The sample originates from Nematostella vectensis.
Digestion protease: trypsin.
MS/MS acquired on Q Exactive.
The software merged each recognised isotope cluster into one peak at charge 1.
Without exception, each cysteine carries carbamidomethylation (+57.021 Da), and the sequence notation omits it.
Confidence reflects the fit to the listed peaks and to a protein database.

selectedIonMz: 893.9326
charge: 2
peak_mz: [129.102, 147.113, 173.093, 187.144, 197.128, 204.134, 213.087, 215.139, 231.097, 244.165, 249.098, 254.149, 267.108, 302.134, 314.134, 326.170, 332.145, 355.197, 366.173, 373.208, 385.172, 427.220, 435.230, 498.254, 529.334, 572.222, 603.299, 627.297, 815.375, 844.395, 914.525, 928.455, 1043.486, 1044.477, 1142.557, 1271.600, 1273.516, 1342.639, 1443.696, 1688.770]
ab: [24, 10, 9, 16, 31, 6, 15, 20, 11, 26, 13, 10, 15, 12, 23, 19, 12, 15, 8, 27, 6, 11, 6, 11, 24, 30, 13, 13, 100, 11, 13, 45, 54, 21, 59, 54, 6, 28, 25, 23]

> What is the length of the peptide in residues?
It has 16 residues.

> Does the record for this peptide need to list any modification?
No.

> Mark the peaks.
[(147.113, "y1 +K"), (244.165, "y2 +P"), (373.208, "y3 +E"), (603.299, "y5 +TE"), (815.375, "y7 +PD"), (928.455, "y8 +L"), (1043.486, "y9 +D"), (1142.557, "y10 +V"), (1271.600, "y11 +E"), (1342.639, "y12 +A"), (1443.696, "y13 +T"), (215.139, "b2 +LT"), (129.102, "y1-H2O"), (355.197, "y3-H2O"), (197.128, "b2-H2O"), (326.170, "b3-H2O"), (427.220, "b4-H2O"), (498.254, "b5-H2O"), (627.297, "b6-H2O"), (187.144, "a2"), (173.093, "TA internal"), (213.087, "PD internal"), (231.097, "TE internal"), (302.134, "ETA internal"), (314.134, "PDT internal"), (332.145, "TET internal"), (572.222, "PDTEE internal")]

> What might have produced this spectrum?
* LTETAEVDLPDTEEPK [near certain]

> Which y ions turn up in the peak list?
y1, y2, y3, y5, y7, y8, y9, y10, y11, y12 and y13.

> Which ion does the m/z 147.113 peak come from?
What appears at m/z 147.113 is y1, namely the last residue (K), charge 1+.

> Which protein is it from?
B30.2/SPRY domain-containing protein (NEMVEDRAFT_v1g130825, A7ST89), residues 63 to 78 (shared; other genes: 2).